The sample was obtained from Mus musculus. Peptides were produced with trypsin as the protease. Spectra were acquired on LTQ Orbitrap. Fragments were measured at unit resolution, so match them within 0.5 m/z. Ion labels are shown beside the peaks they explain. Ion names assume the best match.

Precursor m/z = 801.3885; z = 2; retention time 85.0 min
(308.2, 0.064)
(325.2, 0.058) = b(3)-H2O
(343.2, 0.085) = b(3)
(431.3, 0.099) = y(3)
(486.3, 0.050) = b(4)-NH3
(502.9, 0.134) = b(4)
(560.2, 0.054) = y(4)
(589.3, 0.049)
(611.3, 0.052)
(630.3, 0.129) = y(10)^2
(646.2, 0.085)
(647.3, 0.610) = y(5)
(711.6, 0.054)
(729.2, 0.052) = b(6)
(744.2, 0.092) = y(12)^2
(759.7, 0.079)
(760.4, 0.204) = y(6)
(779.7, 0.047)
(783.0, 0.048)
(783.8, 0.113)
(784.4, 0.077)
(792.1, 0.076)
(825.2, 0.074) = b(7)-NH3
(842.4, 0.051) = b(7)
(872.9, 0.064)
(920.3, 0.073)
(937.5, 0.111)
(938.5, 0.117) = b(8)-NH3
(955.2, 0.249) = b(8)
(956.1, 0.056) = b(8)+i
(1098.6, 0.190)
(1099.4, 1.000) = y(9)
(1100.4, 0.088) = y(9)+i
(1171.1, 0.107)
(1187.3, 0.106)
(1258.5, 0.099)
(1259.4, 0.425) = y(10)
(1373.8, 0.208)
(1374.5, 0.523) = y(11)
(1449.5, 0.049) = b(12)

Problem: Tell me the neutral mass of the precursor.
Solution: 1600.762 Da; that is (m/z − 1.00728) times 2.

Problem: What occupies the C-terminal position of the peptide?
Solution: Lysine (K).

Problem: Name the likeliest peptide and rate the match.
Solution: NLDC(+57.02)PELISEFMK(+6.02)
Chance of being right: 99%

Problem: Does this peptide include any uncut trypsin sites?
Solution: Zero.

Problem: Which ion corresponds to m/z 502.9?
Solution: The identity of the m/z 502.9 peak is b(4): the first 4 residues (NLDC), charge 1+.

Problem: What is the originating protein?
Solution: Chromobox protein homolog 5 (Cbx5, Q61686), residues 56 to 68.